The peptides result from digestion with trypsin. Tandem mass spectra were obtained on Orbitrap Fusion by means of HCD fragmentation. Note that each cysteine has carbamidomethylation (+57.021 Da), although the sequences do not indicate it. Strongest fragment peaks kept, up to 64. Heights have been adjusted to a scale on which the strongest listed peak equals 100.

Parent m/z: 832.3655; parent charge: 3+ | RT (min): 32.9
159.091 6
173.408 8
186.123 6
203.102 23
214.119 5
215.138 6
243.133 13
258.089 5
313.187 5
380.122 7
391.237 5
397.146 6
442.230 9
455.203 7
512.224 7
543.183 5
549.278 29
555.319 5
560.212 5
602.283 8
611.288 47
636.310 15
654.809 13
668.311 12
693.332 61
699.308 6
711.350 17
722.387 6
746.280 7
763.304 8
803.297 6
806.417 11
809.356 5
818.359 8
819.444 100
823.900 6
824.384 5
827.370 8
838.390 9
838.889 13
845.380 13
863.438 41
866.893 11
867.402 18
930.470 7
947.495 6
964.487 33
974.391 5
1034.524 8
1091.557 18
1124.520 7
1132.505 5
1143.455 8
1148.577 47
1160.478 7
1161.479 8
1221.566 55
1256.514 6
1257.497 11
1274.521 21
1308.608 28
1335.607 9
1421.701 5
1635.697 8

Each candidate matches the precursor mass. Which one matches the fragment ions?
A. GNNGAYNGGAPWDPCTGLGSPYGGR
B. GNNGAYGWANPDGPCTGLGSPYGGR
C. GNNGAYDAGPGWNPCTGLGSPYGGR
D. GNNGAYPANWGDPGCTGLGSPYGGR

Answer C: GNNGAYDAGPGWNPCTGLGSPYGGR. b and y ions matched to peaks: 10 for A, 11 for B, 17 for C and 7 for D.

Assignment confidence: confident, 99%
Fragment assignments: 159.091: imm(W), 258.089: PC internal, 397.146: b5-NH3, 455.203: PGWN internal, 549.278: y5, 560.212: b6-NH3, 602.283: y12-H2O 2+, 611.288: y12 2+, 636.310: y6, 668.311: y13 2+, 693.332: y7, 746.280: b8-NH3, 763.304: b8, 803.297: b9-NH3, 806.417: y8, 838.390: y16 2+, 838.889: y16 2+ M+1, 863.438: y9, 866.893: y17 2+, 867.402: y17 2+ M+1, 964.487: y10, 974.391: b11, 1124.520: y11, 1143.455: b12-NH3, 1160.478: b12, 1161.479: b12 M+1, 1221.566: y12, 1256.514: b13-H2O, 1257.497: b13-NH3, 1274.521: b13, 1335.607: y13
Probable second peptide in the scan: ELLCGGSQPPYAMIK (2+, m/z 832.41): 243.133: b2, 391.237: y3, 722.387: y6, 819.444: y7, 845.380: b8, 1091.557: y10, 1148.577: y11, 1308.608: y12, 1421.701: y13